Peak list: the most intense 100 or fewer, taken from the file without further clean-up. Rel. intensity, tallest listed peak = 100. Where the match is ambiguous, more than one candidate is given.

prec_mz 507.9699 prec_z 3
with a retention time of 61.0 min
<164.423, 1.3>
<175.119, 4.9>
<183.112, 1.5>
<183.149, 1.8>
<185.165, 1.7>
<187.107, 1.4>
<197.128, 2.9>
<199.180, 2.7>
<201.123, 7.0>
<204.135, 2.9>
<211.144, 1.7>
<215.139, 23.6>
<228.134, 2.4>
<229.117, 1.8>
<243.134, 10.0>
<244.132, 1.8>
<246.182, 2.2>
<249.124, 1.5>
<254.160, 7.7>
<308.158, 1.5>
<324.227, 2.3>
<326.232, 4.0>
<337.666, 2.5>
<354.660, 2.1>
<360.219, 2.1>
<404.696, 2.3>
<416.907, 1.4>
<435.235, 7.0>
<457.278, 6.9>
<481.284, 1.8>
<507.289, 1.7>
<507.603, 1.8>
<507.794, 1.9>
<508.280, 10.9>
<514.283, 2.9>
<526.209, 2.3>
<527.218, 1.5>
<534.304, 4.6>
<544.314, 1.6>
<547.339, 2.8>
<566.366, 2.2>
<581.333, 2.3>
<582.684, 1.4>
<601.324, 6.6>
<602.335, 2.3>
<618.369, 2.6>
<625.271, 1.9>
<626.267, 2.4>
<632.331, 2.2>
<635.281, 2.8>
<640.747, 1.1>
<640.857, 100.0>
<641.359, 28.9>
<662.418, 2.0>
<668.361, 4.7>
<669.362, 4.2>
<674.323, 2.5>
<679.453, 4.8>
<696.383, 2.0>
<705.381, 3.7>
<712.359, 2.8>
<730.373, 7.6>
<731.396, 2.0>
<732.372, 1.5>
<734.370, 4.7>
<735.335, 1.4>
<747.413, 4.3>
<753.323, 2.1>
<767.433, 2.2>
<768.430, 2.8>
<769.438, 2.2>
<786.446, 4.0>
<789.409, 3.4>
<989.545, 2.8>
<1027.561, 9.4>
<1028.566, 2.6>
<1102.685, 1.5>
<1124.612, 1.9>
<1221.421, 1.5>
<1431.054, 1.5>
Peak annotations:
m/z 204.135: y2+
m/z 360.219: y4+
m/z 457.278: y5+
m/z 544.314: y6+
m/z 601.324: y7+
m/z 730.373: y8+
m/z 228.134: b2+
m/z 566.366: b5+
m/z 679.453: b6+
m/z 187.107: y2-NH3+
m/z 712.359: y8-H2O+
m/z 662.418: b6-NH3+
m/z 481.284: b9-NH3++
Rank 1: LNKPILLEGSPGVGK
Confidence in the match: probable
Not ruled out: none
Intensity explained: 12%; Bonds covered: 9 of 14; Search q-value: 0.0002; Neutral mass: 1520.888 Da
Probable co-eluting peptide: SWHDVQVSTAYVK, 3+, precursor 507.25. Ions: y2+ 246.182, b4+ 526.209, y5+ 581.333, b5+ 625.271, y6+ 668.361, y7+ 767.433

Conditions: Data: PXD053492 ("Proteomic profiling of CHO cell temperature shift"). Sampled organism(s): Cricetulus griseus. Sample details: strain: CHO-K1 (monoclonal antibody producing); material: cells; medium: SFM-II; treatment: temperature shift to 31 °C. Proteins were digested with trypsin. Spectra were acquired by HCD fragmentation; the instrument was Orbitrap Eclipse.